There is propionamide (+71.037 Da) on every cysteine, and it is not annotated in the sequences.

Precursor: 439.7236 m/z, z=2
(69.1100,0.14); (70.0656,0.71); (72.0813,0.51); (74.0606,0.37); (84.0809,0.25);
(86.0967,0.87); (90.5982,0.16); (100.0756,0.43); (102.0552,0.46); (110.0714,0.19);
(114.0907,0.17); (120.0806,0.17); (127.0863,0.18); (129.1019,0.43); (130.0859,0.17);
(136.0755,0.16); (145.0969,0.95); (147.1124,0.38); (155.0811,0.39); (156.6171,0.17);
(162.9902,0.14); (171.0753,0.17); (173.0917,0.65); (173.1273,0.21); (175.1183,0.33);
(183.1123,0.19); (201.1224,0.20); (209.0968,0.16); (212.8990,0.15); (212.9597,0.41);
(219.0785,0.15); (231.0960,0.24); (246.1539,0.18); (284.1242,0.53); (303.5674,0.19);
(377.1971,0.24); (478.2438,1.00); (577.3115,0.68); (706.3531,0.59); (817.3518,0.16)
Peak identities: 175.1183 (y1); 246.1539 (y2); 377.1971 (y3); 478.2438 (y4); 577.3115 (y5); 706.3531 (y6); 173.0917 (b2); 155.0811 (b2-H2O); 284.1242 (b3-H2O); 145.0969 (a2); 173.1273 (internal-VT-CO); 183.1123 (internal-VT-H2O); 201.1224 (internal-VT); 231.0960 (internal-TE); 72.0813 (imm. V); 74.0606 (imm. T); 102.0552 (imm. E)
Proposed peptides:
1. ATEVTMAR - 0.99
Molecular formula: C35H63N11O13S; Mass error: -0.1 ppm; Matched intensity: 56%; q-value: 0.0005; Protein match: Microtubule actin crosslinking factor 1 (MACF1, A0AAA9T0L5); Location: 4558-4565; Order not shown by the fragments: A1-T2

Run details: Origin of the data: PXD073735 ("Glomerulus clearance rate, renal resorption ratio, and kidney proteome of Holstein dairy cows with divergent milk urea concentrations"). The sample was sourced from Bos taurus. Experimental condition: strain: German Holstein; material: kidney cortex and medulla; medium: total mixed ration, 15% crude protein. Proteolytic enzyme: trypsin. The mass spectrometer was Q Exactive HF.